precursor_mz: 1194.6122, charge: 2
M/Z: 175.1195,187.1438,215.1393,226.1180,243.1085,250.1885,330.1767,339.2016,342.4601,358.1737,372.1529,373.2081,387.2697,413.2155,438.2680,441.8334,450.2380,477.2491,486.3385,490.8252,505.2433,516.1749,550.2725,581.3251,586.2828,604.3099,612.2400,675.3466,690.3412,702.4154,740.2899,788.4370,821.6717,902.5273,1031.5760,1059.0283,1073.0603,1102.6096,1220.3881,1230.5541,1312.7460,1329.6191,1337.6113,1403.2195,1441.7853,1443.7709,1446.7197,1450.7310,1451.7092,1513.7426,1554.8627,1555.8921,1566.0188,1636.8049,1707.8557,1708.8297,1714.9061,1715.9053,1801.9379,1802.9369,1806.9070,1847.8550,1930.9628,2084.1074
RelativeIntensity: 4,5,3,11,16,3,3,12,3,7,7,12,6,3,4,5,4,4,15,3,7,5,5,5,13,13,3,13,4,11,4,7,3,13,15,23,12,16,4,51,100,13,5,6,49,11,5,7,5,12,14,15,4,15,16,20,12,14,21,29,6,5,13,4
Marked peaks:
m/z 175.1195: y1+ +R
m/z 387.2697: y3+ +LV
m/z 486.3385: y4+ +V
m/z 702.4154: y6+ +TD
m/z 902.5273: y8+ +SI
m/z 1031.5760: y9+ +E
m/z 1102.6096: y10+ +A
m/z 1312.7460: y12+ +PL
m/z 1441.7853: y13+ +E
m/z 1554.8627: y14+ +I
m/z 1714.9061: y15+ +C[+57.0215]
m/z 1801.9379: y16+ +S
m/z 1930.9628: y17+ +E
m/z 215.1393: b2+ +TI
m/z 586.2828: b5+ +NQE
m/z 187.1438: a2+
m/z 243.1085: NQ internal
m/z 372.1529: NQE internal
m/z 1715.9053: y15+ M+1
m/z 1802.9369: y16+ M+1
Match: TINQESC[+57.0215]IEPLAESITDVLVR selected as M+1, fairly confident
Calculated mass: 2386.2050 Da; Backbone bonds with an ion: 14 of 20; From protein: Induced myeloid leukemia cell differentiation protein Mcl-1 (MCL1, Q07820); Location: 280-300; Protein's organism: Homo sapiens; Observed mass: 2387.210 Da (M+1 peak); Residues whose order the peaks leave open: T1-I2, N3-Q4, P10-L11, S14-I15, T16-D17, L19-V20

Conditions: This one is from Homo sapiens. Ion dissociation was performed by HCD.